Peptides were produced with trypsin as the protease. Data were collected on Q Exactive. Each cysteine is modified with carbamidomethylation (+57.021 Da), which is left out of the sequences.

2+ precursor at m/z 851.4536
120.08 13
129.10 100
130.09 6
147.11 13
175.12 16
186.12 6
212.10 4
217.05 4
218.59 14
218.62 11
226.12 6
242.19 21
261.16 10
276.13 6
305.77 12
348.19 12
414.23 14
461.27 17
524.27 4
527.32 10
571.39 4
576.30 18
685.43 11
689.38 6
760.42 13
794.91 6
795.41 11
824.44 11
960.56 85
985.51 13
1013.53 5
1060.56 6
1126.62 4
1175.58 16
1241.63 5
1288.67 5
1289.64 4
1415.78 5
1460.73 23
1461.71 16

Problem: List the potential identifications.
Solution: LKGDIDSNVAIDLSNK - 99%

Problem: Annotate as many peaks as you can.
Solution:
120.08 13 ?
129.10 100 y_1-18
130.09 6 y_1-17
147.11 13 y_1
175.12 16 ?
186.12 6 ?
212.10 4 ?
217.05 4 ?
218.59 14 ?
218.62 11 ?
226.12 6 ?
242.19 21 b_2
261.16 10 y_2
276.13 6 ?
305.77 12 ?
348.19 12 y_3
414.23 14 b_4
461.27 17 y_4
524.27 4 ?
527.32 10 b_5
571.39 4 ?
576.30 18 y_5
685.43 11 ?
689.38 6 y_6
760.42 13 y_7
794.91 6 y_15^2+
795.41 11 y_15^2+ iso1
824.44 11 ?
960.56 85 ?
985.51 13 ?
1013.53 5 b_10
1060.56 6 y_10
1126.62 4 b_11
1175.58 16 ?
1241.63 5 b_12
1288.67 5 y_12
1289.64 4 ?
1415.78 5 ?
1460.73 23 y_14
1461.71 16 ?

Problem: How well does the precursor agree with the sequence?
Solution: A theoretical m/z of 851.4545 puts the error at -1.1 ppm.

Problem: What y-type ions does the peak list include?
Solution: y1, y2, y3, y4, y5, y6, y7, y10, y12, y14 and y15.

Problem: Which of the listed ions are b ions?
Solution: b2, b4, b5, b10, b11 and b12.